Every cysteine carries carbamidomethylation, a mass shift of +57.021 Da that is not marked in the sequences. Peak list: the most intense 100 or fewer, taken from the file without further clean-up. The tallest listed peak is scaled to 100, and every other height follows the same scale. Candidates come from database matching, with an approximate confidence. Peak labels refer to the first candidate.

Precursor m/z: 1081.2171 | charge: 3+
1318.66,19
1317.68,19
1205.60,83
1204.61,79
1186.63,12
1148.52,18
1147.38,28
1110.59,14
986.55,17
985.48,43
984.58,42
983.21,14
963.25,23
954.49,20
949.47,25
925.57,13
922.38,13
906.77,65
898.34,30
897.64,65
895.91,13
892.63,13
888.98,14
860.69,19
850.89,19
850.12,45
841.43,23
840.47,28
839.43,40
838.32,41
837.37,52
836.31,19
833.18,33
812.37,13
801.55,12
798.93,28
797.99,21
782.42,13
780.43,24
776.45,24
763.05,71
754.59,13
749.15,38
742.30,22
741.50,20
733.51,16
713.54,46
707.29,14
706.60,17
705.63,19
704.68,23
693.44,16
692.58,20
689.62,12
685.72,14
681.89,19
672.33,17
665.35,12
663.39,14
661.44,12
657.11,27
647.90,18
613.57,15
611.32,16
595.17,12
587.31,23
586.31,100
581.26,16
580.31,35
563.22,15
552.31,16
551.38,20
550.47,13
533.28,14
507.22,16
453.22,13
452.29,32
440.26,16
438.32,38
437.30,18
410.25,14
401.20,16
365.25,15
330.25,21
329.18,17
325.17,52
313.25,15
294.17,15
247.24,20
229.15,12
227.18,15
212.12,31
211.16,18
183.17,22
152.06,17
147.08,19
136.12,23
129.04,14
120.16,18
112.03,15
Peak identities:
mz,ion
120.16,immonium F
136.12,immonium Y
147.08,y1+
183.17,a2+ or y3++
211.16,b2+
294.17,y2+
325.17,b3+
365.25,y3+
438.32,b4+
452.29,y4+
453.22,y4+ isotope
551.38,b5+
580.31,y5+
581.26,y5+ isotope
665.35,b6+
693.44,y6+
713.54,b12++
763.05,b13++
780.43,y7+
837.37,y8+
897.64,b16-H2O++ or y24+++
906.77,b16++
949.47,b8+
963.25,b17++
984.58,y9+
1186.63,y11-H2O+
1204.61,y11+
1317.68,y12+
1318.66,y12+ isotope
Leading candidate: IPNLLNFHQM(+15.99)SNVASELIGYFGSLQSAFK (prob. 99%)
Intensity explained: 37%
Cleavages seen: 20 of 28
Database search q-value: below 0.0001
Source protein: Uncharacterized protein (SPN3US_0047, G5DEE0)
Location: 286-314
Species: Salmonella phage
Neutral mass: 3240.629 Da
Residues whose order the peaks leave open: I1-P2, F7-H8, Q9-N12, A14-E16, G19-Y20

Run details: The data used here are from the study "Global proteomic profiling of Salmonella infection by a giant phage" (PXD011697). The sample material stems from Salmonella phage SPN3US. Recorded for this sample: material: cells; medium: M9CA medium with glucose. The protease used was trypsin. Acquisition was done on Orbitrap Fusion Lumos. The fragment scans are low resolution (about ±0.5 m/z).